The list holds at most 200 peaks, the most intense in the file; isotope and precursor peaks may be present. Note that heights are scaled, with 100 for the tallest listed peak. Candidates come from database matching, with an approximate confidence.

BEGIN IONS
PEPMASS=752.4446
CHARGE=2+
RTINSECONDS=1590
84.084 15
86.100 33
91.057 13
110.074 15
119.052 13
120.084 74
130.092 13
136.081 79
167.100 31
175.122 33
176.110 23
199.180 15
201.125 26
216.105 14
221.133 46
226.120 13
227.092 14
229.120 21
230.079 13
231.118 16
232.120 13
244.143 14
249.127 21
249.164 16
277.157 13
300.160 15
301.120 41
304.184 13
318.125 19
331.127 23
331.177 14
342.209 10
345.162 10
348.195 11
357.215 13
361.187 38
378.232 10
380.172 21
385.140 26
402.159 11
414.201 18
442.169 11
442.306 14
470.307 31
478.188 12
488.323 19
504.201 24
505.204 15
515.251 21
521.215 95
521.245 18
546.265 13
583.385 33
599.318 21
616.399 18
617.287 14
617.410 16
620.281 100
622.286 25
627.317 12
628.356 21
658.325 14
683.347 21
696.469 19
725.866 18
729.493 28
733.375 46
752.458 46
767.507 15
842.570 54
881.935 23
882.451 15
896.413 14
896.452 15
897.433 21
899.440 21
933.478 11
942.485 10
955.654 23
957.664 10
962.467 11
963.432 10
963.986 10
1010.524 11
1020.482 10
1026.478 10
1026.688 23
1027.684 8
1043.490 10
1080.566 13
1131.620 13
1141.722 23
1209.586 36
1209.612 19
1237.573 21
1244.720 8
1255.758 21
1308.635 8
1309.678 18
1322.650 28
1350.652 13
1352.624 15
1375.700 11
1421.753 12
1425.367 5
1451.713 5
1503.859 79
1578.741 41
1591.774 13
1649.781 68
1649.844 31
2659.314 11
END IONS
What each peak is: 616.40 y(5), 729.49 y(6), 842.57 y(7), 955.65 y(8), 1026.69 y(9), 1141.72 y(10), 1255.76 y(11), 249.13 b(2), 478.19 b(4), 1131.62 b(10), 345.16 b(3)-H2O, 120.08 imm F, 1027.68 y(9)+i
Hits:
- FTNDALILKDLIK 0.90
Modifications: none | Calculated monoisotopic mass: 1502.8708 Da | Share of listed intensity explained: 13% | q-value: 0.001 | Protein match: Transaldolase (TALDO1, A0A6A5DZR9) | Measured neutral mass: 1502.875 Da

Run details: In terms of species, the sample is from Schistosoma haematobium. First in-depth proteomic characterisation of Schistosoma haematobium extracts that interact with the host: adult excretory/secretory products, adult tegument, egg excretory/secretory products and soluble egg antigens. Adult ES, tegument and egg ES were fractionated by OFFGEL electrophoresis into 24 fractions per replicate, while soluble egg antigen samples were digested in solution; numbers of replicates differ between extracts. Adult/egg ES from 72 h serum-free Basch culture, tegument by freeze/thaw/vortex, SEA by urea/SDS lysis; OFFGEL fractionation (24 fractions) or in-solution trypsin digest; C18 nanoLC, TripleTOF 5600 DDA (IDA, top 20). Sample conditions: run type: fraction series; strain: Egyptian strain; extract: OFFGEL fraction, trypsin digest; fraction: 10. Proteins were cut into peptides with trypsin. Instrument for these spectra: TripleTOF 5600.